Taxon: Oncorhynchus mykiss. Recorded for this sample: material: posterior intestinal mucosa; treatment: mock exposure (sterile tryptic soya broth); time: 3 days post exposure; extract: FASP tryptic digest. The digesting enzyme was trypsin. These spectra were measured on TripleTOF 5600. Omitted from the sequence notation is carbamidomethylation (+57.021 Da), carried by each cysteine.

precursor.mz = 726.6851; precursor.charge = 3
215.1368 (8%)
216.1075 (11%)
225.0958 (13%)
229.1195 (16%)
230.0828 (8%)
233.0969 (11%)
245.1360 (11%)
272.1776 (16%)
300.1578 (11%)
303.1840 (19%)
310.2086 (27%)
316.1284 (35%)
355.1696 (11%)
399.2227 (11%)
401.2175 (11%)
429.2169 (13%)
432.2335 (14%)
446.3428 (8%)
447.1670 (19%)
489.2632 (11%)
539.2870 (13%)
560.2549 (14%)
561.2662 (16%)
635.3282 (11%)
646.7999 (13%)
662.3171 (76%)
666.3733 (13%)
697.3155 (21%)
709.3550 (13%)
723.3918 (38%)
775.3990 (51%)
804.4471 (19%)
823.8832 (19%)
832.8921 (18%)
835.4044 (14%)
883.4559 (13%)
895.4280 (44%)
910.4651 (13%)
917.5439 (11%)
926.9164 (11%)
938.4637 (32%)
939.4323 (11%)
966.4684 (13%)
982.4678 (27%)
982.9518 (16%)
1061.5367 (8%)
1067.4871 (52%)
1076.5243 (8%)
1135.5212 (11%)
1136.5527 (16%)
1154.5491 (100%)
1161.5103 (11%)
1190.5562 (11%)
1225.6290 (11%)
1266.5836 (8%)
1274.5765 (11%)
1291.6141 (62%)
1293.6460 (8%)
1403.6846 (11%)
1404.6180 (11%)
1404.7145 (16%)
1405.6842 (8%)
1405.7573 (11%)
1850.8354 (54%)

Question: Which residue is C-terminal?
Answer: Arginine (R)

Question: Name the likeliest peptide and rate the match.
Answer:
* LTIWEMIHSEYITEEQR - 99%

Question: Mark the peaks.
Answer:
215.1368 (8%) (b2+)
216.1075 (11%) (?)
225.0958 (13%) (?)
229.1195 (16%) (?)
230.0828 (8%) (?)
233.0969 (11%) (?)
245.1360 (11%) (?)
272.1776 (16%) (?)
300.1578 (11%) (?)
303.1840 (19%) (y2+)
310.2086 (27%) (b3-H2O+)
316.1284 (35%) (int(WE))
355.1696 (11%) (?)
399.2227 (11%) (?)
401.2175 (11%) (int(TIW))
429.2169 (13%) (int(IWE))
432.2335 (14%) (?)
446.3428 (8%) (?)
447.1670 (19%) (?)
489.2632 (11%) (?)
539.2870 (13%) (?)
560.2549 (14%) (int(IWEM))
561.2662 (16%) (y4+)
635.3282 (11%) (?)
646.7999 (13%) (?)
662.3171 (76%) (y5+)
666.3733 (13%) (?)
697.3155 (21%) (?)
709.3550 (13%) (?)
723.3918 (38%) (?)
775.3990 (51%) (y6+)
804.4471 (19%) (?)
823.8832 (19%) (y13-H2O++)
832.8921 (18%) (y13++)
835.4044 (14%) (?)
883.4559 (13%) (?)
895.4280 (44%) (?)
910.4651 (13%) (?)
917.5439 (11%) (?)
926.9164 (11%) (?)
938.4637 (32%) (y7+)
939.4323 (11%) (?)
966.4684 (13%) (?)
982.4678 (27%) (y15++)
982.9518 (16%) (?)
1061.5367 (8%) (?)
1067.4871 (52%) (y8+)
1076.5243 (8%) (?)
1135.5212 (11%) (?)
1136.5527 (16%) (?)
1154.5491 (100%) (y9+)
1161.5103 (11%) (?)
1190.5562 (11%) (?)
1225.6290 (11%) (?)
1266.5836 (8%) (?)
1274.5765 (11%) (y10-NH3+)
1291.6141 (62%) (y10+)
1293.6460 (8%) (?)
1403.6846 (11%) (b11+)
1404.6180 (11%) (?)
1404.7145 (16%) (?)
1405.6842 (8%) (?)
1405.7573 (11%) (?)
1850.8354 (54%) (y14+)